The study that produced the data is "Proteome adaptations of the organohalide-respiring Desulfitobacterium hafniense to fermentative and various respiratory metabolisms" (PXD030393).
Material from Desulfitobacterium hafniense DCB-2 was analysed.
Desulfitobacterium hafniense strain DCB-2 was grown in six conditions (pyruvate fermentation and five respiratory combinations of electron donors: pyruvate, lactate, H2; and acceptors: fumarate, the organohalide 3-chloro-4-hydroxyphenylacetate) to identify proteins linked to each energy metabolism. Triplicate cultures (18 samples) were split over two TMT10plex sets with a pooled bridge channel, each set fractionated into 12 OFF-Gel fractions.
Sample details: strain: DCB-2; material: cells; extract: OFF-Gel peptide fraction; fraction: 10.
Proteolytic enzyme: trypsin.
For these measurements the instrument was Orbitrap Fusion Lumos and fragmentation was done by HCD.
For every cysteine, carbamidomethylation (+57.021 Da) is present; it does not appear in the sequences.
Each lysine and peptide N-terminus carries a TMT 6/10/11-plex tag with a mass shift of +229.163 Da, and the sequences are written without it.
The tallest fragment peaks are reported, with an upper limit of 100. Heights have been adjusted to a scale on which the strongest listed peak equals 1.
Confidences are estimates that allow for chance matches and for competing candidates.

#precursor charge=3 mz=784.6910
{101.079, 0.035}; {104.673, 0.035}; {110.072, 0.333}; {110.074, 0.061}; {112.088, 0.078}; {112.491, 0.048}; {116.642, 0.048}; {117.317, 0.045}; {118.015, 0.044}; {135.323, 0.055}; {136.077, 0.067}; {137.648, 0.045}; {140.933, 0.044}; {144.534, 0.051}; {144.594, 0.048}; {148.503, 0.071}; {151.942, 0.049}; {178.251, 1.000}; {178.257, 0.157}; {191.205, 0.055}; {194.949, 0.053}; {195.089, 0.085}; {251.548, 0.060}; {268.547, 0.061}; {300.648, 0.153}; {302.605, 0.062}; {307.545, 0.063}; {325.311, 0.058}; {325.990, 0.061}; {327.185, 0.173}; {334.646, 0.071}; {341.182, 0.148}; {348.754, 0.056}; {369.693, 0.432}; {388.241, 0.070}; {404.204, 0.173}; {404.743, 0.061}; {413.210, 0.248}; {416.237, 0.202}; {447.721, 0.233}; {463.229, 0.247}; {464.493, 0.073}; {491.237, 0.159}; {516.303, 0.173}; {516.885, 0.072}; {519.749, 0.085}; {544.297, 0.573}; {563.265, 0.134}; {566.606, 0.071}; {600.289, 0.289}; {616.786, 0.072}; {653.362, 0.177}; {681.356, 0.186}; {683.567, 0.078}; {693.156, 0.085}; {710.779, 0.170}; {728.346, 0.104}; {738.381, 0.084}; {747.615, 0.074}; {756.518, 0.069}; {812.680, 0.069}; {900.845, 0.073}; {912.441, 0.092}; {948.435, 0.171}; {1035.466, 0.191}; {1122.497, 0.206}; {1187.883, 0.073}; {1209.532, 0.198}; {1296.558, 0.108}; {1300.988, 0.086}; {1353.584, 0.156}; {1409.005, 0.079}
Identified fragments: y5 at 463.229; y6 at 600.289; y6^2 at 300.648; y7 at 728.346; y9 at 948.435; y10 at 1035.466; y11 at 1122.497; y12 at 1209.532; y13 at 1296.558; y14 at 1353.584; b2 at 416.237; b3 at 544.297; b4 at 681.356; b4^2 at 341.182; b5 at 738.381; b5^2 at 369.693; b6^2 at 413.210; b7 at 912.441; b6-H2O^2 at 404.204; b7-H2O^2 at 447.721; b8-H2O^2 at 491.237; b9-H2O^2 at 519.749; b10-H2O^2 at 563.265; a2 at 388.241; a3 at 516.303; a4 at 653.362; internal HG at 195.089; imm(H) at 110.072; imm(R-NH3) at 112.088; imm(Y) at 136.077
Putative peptide: GEQHGSSSGSSSSYGQHGSGSR [very strong, 99%]
Formula: C89[13C]4H143N32[15N]O39
Precursor mass error: +7.9 ppm
Cleavages seen: 15 of 21
Protein match: Hornerin (HRNR, Q86YZ3)
Organism: Homo sapiens
Neutral mass: 2351.051 Da